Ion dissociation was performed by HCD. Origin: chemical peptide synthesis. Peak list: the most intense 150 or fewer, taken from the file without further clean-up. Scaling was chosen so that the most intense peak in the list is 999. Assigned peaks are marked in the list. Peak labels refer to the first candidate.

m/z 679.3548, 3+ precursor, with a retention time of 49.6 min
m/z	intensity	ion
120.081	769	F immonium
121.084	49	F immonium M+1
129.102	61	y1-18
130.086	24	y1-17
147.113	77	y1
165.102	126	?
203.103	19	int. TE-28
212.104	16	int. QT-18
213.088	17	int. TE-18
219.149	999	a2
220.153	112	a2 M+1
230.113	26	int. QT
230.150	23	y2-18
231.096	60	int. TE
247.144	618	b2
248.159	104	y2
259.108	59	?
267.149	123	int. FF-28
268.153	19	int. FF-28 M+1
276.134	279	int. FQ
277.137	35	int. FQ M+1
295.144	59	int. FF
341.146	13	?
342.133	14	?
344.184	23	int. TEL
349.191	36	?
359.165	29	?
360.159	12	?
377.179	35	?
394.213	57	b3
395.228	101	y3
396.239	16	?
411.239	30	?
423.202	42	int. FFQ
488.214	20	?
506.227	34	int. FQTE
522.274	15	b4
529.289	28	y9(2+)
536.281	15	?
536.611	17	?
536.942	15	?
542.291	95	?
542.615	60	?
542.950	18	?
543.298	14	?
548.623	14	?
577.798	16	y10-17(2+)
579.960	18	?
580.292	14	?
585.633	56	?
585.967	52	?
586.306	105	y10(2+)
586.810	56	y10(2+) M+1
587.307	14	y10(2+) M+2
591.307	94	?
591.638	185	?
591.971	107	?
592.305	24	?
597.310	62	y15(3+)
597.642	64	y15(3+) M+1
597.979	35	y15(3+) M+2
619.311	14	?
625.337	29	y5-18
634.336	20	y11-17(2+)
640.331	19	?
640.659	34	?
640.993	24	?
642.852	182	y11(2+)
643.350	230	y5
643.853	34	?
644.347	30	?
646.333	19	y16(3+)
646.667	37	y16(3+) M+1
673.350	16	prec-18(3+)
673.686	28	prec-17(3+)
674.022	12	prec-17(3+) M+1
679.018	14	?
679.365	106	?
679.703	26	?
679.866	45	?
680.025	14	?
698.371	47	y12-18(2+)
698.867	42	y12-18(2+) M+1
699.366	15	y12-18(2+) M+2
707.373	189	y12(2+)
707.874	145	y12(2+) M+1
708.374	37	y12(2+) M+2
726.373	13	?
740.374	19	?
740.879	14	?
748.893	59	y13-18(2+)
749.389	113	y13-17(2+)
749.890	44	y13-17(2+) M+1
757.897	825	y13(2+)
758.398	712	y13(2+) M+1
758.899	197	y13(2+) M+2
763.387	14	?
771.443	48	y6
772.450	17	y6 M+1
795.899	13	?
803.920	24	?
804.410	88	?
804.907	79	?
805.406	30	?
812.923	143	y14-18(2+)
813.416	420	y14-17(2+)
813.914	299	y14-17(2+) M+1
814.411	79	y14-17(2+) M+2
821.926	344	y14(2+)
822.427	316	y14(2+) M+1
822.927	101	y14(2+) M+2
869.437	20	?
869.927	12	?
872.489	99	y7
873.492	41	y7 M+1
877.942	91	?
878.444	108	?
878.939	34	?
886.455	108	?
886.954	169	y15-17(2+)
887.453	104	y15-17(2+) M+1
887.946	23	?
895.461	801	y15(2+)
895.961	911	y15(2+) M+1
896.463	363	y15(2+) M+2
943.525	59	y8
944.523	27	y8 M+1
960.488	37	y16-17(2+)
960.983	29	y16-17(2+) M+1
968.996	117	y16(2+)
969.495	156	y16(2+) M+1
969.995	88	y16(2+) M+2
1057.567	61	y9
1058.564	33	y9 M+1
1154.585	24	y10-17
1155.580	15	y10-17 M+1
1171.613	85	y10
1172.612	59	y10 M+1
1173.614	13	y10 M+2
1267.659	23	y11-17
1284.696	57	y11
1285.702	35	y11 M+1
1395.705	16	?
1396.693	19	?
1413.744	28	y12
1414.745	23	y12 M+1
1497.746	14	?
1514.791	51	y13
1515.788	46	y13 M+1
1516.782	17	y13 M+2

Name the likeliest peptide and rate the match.
VFFQTELNNATKTFFTK
Estimated confidence: almost certain, 99%